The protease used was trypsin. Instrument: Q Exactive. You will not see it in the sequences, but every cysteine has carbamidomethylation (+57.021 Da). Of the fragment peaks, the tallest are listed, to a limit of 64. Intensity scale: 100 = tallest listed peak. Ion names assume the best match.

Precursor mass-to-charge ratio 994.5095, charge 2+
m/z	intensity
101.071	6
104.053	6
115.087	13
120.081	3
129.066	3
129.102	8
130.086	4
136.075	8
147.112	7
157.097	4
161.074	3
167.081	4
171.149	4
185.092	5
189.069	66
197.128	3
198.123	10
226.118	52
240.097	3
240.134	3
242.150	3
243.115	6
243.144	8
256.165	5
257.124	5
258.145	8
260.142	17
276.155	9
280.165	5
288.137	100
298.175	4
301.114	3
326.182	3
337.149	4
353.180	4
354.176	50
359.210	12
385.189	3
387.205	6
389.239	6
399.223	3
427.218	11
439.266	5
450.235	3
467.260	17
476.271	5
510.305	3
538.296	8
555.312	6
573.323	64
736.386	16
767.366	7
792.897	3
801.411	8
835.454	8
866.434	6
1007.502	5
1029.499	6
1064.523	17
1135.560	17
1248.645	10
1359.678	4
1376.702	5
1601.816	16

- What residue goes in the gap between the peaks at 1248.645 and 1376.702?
  It works out to 128.057, which fits glutamine (Q) (residue mass 128.059).

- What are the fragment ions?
  101.071 Imm-Q, 104.053 Imm-M, 129.066 int AG, 129.102 y1-H2O, 130.086 y1-NH3, 136.075 Imm-Y, 147.112 y1, 157.097 int GV, 161.074 a2, 167.081 int PS-H2O, 185.092 int PS, 189.069 b2, 197.128 int VP, 198.123 int PQ-CO, 226.118 int PQ, 242.150 int QL, 256.165 int GVV, 257.124 int QQ, 258.145 y2-H2O, 260.142 a3, 276.155 y2, 280.165 int PSL-H2O, 288.137 b3, 298.175 int PSL, 301.114 int AGGD, 354.176 int PQQ, 359.210 a4, 387.205 b4, 389.239 y3, 427.218 int PSLE, 467.260 int PQQL, 476.271 y4, 538.296 int PQQLA, 555.312 y5-H2O, 573.323 y5, 736.386 y6, 792.897 y15-NH3++, 801.411 y15++, 835.454 y7, 1007.502 y9, 1064.523 y10, 1135.560 y11, 1248.645 y12, 1359.678 y13-NH3, 1376.702 y13, 1601.816 y15

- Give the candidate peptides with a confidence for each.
  MGVVPQQLAGGDVYPSLEK, 99%

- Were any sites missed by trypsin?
  No missed cleavages.

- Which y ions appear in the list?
  y1, y2, y3, y4, y5, y6, y7, y9, y10, y11, y12, y13 and y15.

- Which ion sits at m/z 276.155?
  The ion y2 accounts for m/z 276.155: the last 2 residues (EK), charge 1+.